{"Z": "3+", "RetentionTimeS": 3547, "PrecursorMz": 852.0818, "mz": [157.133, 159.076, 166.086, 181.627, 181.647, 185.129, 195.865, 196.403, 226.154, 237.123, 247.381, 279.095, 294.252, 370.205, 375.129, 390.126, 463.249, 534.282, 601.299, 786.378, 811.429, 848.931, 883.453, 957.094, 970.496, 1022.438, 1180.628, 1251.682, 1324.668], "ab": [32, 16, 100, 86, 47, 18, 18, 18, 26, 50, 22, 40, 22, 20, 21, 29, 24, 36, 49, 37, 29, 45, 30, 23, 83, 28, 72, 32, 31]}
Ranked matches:
1. ALGGAPKPDYPIATQDTLTEYDAF: 90%
Elemental formula: C116H172N26O39; Theoretical neutral mass: 2553.2275 Da; Precursor error: -1.5 ppm; Explained intensity: 55%; Source protein: Protoplast secreted protein 2 (PST2, Q12335); Residues: 49-72; Peptide ends: one end was not made by the enzyme
Matched peaks: a2 at 157.133; y1 at 166.086; b2 at 185.129; internal-PK at 226.154; y2 at 237.123; internal-DY at 279.095; b5 at 370.205; b11²⁺ at 534.282; internal-PKPDY at 601.299; b17²⁺ at 848.931; b10 at 970.496; b12 at 1180.628; b13 at 1251.682

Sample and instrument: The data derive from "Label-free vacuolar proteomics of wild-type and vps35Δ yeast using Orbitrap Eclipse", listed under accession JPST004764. Sample from Saccharomyces cerevisiae. The study asks which proteins, especially retromer cargoes, accumulate in the vacuole when the retromer subunit Vps35 is missing. Vacuoles were isolated from wild-type and vps35 deletion budding yeast grown to stationary phase and compared by label-free proteomics. Sample details: strain: BY4741; material: isolated vacuoles; genotype: wild type; time: stationary phase. Protein digestion was performed with trypsin. The spectra come from Orbitrap Eclipse, and fragmentation was by HCD.